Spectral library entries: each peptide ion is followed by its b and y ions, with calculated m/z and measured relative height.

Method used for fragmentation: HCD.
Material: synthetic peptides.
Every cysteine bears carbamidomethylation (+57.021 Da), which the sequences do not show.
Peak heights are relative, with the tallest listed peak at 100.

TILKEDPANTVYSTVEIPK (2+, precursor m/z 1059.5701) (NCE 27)
215.139	23	b(2)
244.166	100	y(2)
328.223	19	b(3)
585.361	29	y(5)
700.388	82	b(6)
773.440	16	y(7)
881.449	23	b(16)^2
895.962	35	y(16)^2
936.504	16	y(8)
952.504	67	y(17)^2
1418.753	75	y(13)
1533.780	58	y(14)
1662.822	39	y(15)
1874.975	35	b(17)

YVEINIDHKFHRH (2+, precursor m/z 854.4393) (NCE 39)
156.077	41	y(1)
263.139	100	b(2)
312.178	27	y(2)
392.182	57	b(3)
431.233	10	y(6)^2
449.237	19	y(3)
505.266	7	b(4)
596.305	39	y(4)
602.310	13	y(9)^2
724.400	80	y(5)
861.459	87	y(6)
976.486	25	y(7)
1089.570	15	y(8)
1203.613	26	y(9)
1316.697	7	y(10)
1445.740	9	y(11)

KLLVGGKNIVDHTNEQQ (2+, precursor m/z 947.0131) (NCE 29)
147.076	28	y(1)
242.186	8	b(2)
275.135	18	y(2)
355.270	25	b(3)
454.339	35	b(4)
568.382	12	b(6)
619.268	11	y(5)
688.406	16	b(13)^2
696.477	17	b(7)
745.428	17	b(14)^2
756.327	48	y(6)
809.949	52	b(15)^2
826.424	30	y(15)^2
871.354	30	y(7)
873.979	100	b(16)^2
882.966	26	y(16)^2
923.604	20	b(9)
970.422	18	y(8)
1022.672	20	b(10)
1137.699	27	b(11)
1197.549	13	y(10)
1274.758	12	b(12)
1439.687	26	y(13)

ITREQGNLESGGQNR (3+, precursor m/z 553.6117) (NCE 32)
175.119	4	y(1)
215.139	5	b(2)
266.135	1	y(5)^2
289.162	4	y(2)
309.651	5	y(6)^2
400.206	9	b(7)^2
417.220	4	y(3)
456.749	9	b(8)^2
474.242	10	y(4)
500.283	2	b(4)
516.247	1	y(10)^2
531.263	31	y(5)
618.295	100	y(6)
628.341	7	b(5)
685.363	9	b(6)
747.338	40	y(7)
773.372	8	y(14)^2
799.406	53	b(7)
860.422	7	y(8)
912.490	14	b(8)
1041.532	9	b(9)